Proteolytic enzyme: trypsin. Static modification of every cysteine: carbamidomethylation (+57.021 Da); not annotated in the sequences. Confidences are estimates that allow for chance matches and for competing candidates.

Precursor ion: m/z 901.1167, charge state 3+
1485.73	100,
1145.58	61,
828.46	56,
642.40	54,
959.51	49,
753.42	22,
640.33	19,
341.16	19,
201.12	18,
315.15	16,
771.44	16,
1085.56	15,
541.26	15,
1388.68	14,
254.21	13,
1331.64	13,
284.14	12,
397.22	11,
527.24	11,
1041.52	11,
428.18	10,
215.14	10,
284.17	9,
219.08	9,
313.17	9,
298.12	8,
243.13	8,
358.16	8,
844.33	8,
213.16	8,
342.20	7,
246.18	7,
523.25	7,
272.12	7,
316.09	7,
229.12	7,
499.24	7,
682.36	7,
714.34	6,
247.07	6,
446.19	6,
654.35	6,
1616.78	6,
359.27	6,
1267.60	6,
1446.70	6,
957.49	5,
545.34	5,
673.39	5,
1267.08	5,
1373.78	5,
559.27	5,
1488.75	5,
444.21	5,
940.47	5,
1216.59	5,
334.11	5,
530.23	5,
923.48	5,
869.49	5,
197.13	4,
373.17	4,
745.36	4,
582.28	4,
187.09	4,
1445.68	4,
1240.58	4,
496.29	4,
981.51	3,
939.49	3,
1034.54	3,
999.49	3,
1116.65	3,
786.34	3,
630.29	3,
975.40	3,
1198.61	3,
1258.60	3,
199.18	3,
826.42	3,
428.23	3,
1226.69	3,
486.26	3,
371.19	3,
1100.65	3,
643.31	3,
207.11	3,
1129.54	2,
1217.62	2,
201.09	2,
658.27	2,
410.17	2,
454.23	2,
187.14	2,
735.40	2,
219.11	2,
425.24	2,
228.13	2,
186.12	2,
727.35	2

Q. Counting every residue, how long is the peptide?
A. The peptide is 23 residues long.

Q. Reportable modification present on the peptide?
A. Nope.

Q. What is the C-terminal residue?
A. It is lysine (K).

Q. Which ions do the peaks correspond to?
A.
internal TI-CO: 187.14
internal TI-H2O: 197.13
b2: 213.16
internal TI: 215.14
y2: 246.18
internal PW: 284.14
internal WQ: 315.15
internal PGW: 341.16
y3: 359.27
internal WW: 373.17
internal PWI: 397.22
internal IWQ: 428.23
internal WQM: 446.19
b5: 486.26
internal PWIV: 496.29
internal PGWW: 527.24
y4: 545.34
internal IWQM: 559.27
b7-H2O: 640.33
y5: 642.40
b8-H2O: 753.42
b8: 771.44
y7: 828.46
b9-H2O: 939.49
b9: 957.49
y8: 959.51
b10: 1085.56
y9: 1145.58
b11-H2O: 1198.61
b11: 1216.59
y10: 1331.64
y11: 1388.68
y12: 1485.73
y13: 1616.78

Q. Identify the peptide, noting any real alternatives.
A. IVSADATIWQMPGWWMGEPWIVK (99%)

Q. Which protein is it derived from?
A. NAD(P)H-dependent oxidoreductase (F7218_07480, A0A5M8VN75, Helicobacter pylori), residues 57 to 79 (shared; other genes: 9).